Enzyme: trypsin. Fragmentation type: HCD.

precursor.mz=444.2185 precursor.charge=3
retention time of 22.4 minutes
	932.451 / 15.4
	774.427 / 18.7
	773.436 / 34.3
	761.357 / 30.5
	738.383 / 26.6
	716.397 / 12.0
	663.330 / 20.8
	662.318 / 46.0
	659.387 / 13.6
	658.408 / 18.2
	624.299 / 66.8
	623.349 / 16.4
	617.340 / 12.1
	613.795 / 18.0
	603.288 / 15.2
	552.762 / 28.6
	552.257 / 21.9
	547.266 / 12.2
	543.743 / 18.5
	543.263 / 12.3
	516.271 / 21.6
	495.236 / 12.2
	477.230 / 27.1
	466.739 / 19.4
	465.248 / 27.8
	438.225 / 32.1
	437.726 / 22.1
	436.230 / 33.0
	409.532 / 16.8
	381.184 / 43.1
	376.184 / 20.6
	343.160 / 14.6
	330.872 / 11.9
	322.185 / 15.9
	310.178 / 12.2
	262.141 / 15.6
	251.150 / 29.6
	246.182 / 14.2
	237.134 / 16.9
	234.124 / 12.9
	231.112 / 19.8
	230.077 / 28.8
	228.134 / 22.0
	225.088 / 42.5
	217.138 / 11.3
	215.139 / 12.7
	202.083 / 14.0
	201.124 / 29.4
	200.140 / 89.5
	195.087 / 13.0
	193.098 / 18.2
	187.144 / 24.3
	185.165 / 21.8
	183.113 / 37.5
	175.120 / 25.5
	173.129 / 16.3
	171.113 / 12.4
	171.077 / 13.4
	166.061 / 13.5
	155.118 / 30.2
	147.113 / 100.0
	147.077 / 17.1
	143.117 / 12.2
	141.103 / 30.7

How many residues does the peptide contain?
Residue count: 11.

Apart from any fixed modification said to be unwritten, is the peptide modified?
Negative.

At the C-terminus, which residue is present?
Lysine [K].

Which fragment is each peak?
147.113	y1+
200.140	a2+
228.134	b2+
262.141	y2+
343.160	internal IND
376.184	y3+
381.184	y6++
437.726	y7++
477.230	y4+
495.236	y8++
543.263	y9-H2O++
543.743	y9-NH3++
552.257	y9++
552.762	y9++ iso1
624.299	y5+
761.357	y6+

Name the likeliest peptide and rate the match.
NINDLHFTNDK
Match confidence: 99%
Not ruled out: nothing close

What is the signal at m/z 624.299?
The peak at m/z 624.299 comes from y5+, that is, the last 5 residues (FTNDK), charge 1+.